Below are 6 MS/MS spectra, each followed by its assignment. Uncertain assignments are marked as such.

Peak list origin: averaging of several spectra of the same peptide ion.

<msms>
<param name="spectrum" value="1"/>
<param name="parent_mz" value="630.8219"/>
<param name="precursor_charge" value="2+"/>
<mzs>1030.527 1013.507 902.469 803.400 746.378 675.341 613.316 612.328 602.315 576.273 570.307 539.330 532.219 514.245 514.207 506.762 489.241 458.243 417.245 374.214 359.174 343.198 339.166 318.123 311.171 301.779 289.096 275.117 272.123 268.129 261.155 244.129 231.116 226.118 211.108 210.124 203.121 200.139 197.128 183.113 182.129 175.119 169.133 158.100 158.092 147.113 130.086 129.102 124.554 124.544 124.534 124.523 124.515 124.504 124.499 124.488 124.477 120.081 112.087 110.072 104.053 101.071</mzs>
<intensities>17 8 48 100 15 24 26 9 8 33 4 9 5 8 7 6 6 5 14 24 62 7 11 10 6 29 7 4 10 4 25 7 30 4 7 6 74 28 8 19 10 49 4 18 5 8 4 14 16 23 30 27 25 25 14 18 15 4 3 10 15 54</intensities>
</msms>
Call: MVQVGAVSDQAR
Match confidence: 0.99
Next best: none
Molecular formula: C51H89N17O18S
Share of listed intensity explained: 51%
Protein: Endolytic peptidoglycan transglycosylase RlpA (rlpA, P10100)
Order not fixed by the main ion series: M1-V2, Q10-A11
Annotation: Imm-Q 101.071 | Imm-M 104.053 | Imm-R-NH3 112.087 | y1-NH3 158.092 | y1 175.119 | a2 203.121 | b2 231.116 | b3 359.174 | y3 374.214 | b4 458.243 | y4 489.241 | y10-H2O++ 506.762 | y5 576.273 | y6 675.341 | y7 746.378 | y8 803.400 | y9 902.469 | y10-NH3 1013.507 | y10 1030.527

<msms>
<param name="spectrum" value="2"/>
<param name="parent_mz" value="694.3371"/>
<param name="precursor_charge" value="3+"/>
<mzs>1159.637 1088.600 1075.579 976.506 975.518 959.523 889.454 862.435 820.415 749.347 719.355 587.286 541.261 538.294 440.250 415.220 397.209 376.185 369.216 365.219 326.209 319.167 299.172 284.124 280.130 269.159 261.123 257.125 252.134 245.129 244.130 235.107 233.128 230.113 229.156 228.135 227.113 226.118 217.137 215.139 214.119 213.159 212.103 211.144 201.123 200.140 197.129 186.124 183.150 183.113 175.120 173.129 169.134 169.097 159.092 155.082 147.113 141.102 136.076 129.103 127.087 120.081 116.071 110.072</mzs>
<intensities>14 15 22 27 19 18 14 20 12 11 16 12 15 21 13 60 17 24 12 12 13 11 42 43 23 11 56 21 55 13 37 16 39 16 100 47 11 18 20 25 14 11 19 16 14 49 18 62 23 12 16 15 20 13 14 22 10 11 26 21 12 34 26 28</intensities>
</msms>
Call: NVDNTDSYAVLGLGDVAMAR
Match confidence: 0.60
Next best: none
Annotation: Imm-Y 136.076 | y1 175.120 | a2 186.124 | b2 214.119 | y7 719.355 | y9 889.454

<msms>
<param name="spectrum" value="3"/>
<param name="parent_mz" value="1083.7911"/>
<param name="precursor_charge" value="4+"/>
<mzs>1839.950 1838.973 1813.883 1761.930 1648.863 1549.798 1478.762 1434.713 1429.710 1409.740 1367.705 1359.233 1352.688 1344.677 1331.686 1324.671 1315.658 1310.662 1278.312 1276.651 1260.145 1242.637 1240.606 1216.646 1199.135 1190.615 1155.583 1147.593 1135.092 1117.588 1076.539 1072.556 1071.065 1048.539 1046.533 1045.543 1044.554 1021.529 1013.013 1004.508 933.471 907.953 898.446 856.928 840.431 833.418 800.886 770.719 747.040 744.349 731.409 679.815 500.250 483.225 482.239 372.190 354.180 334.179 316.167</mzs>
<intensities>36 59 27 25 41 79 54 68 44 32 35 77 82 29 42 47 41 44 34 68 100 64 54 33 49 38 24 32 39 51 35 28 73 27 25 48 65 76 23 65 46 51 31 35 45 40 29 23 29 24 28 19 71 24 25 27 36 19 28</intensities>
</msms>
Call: NEKQPFYGEHQAGILTPQQAAMMLVAFDVLASDKADLER
Match confidence: 0.90
Next best: none
Molecular formula: C191H299N51O60S2
Share of listed intensity explained: 38%
Protein: Deferrochelatase (efeB, P31545)
Order not fixed by the main ion series: N1-K3, P5-Q11, A12-L15, P17-Q18, Q19-M23, D28-V29, S32-D33, K34-R39
Annotation: b3-H2O 354.180 | b3 372.190 | b4-H2O 482.239 | b4-NH3 483.225 | b4 500.250 | b11++ 679.815 | y6 731.409 | y23+++ 840.431 | b15++ 856.928 | b16-H2O++ 898.446 | y8 933.471 | y9 1004.508 | y10 1117.588 | y21++ 1147.593 | y23++ 1260.145 | y35+++ 1278.312 | y24++ 1310.662 | y12 1331.686 | y13 1478.762 | y14 1549.798 | y15 1648.863 | y16 1761.930 | b16 1813.883

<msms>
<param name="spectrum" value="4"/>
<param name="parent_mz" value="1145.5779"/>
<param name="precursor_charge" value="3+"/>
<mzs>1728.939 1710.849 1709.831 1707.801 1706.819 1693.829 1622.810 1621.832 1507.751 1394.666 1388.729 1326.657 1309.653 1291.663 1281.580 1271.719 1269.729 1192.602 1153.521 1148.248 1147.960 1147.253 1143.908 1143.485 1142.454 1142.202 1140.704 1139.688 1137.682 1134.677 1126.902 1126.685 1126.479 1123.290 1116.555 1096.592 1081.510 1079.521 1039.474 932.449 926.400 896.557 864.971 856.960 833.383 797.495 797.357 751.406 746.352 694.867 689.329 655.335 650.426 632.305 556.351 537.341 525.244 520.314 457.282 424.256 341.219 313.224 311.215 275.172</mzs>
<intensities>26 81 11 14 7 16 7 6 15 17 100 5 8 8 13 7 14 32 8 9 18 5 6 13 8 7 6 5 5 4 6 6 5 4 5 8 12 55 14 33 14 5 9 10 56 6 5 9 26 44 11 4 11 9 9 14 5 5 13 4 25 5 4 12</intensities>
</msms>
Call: N(deam)C(cam)DKITPGM(ox)LMASLRLN(deam)IPVIFVSGGPMEAGK
Match confidence: 0.45
Next best: N(deam)C(cam)DKITPGMLM(ox)ASLRLN(deam)IPVIFVSGGPMEAGK (0.40)
Protein: Dihydroxy-acid dehydratase (ilvD, P05791)
Annotation under the best match: y3 275.172 | int. PVIF 457.282 | int. PVIFV 556.351 | y6 632.305 | y7 689.329 | y14++ 694.867 | y8 746.352 | y15++ 751.406 | y9 833.383 | y17-NH3++ 856.960 | y10 932.449 | y11 1079.521 | y12 1192.602 | y13 1291.663 | y14 1388.729 | b28-NH3++ 1507.751

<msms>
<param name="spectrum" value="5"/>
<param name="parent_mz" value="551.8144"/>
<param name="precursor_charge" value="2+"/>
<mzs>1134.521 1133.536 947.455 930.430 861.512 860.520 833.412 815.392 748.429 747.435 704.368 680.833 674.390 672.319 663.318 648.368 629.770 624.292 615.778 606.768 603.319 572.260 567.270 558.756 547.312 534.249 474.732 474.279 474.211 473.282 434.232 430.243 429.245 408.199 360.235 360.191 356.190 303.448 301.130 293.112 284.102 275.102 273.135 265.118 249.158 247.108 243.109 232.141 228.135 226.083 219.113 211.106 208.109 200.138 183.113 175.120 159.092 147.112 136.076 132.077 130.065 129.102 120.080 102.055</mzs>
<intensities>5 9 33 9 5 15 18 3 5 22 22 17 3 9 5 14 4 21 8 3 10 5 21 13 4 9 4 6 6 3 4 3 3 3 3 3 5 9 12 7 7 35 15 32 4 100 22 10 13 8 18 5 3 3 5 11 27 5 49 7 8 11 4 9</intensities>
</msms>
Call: NQIVTLTASR
Match confidence: 0.90
Next best: none
Molecular formula: C46H83N15O16
Share of listed intensity explained: 15%
Protein: Uncharacterized lipoprotein YajG (yajG, P0ADA5)
Order not fixed by the main ion series: N1-Q2, T7-S9
Annotation: y1 175.120 | b2-NH3 226.083 | b2 243.109 | b3 356.190 | y4 434.232 | y5 547.312 | y6 648.368 | y7 747.435 | y7 isotope 748.429 | y8 860.520 | y8 isotope 861.512

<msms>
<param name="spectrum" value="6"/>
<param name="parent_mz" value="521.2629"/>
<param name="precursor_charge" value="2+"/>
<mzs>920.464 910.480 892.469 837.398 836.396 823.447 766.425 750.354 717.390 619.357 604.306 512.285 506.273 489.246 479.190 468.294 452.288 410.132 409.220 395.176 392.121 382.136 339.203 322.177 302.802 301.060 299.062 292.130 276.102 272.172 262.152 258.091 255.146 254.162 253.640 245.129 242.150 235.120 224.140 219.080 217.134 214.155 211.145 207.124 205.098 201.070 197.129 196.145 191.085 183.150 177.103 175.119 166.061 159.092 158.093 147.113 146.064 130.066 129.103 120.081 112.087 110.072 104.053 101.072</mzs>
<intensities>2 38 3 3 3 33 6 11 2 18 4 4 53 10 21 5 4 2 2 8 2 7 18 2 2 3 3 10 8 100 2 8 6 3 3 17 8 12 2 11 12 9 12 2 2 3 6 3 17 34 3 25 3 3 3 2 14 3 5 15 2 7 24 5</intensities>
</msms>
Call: MSGFLPFSR
Match confidence: 0.99
Next best: none
Molecular formula: C48H72N12O12S
Share of listed intensity explained: 56%
Order not fixed by the main ion series: none
Annotation: Imm-M 104.053 | Imm-R-NH3 112.087 | Imm-F 120.081 | y1-NH3 158.093 | y1 175.119 | int. GF-CO 177.103 | int. LP-CO 183.150 | a2 191.085 | b2-H2O 201.070 | int. GF 205.098 | int. LP 211.145 | int. PF-CO 217.134 | b2 219.080 | int. PF 245.129 | y4++ 253.640 | b3-H2O 258.091 | y2 262.152 | b3 276.102 | int. SGF 292.130 | y3 409.220 | y4-NH3 489.246 | y4 506.273 | y5 619.357 | y6 766.425 | y7 823.447 | y8-H2O 892.469 | y8 910.480

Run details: Taxon: Escherichia coli. Fragmented using HCD.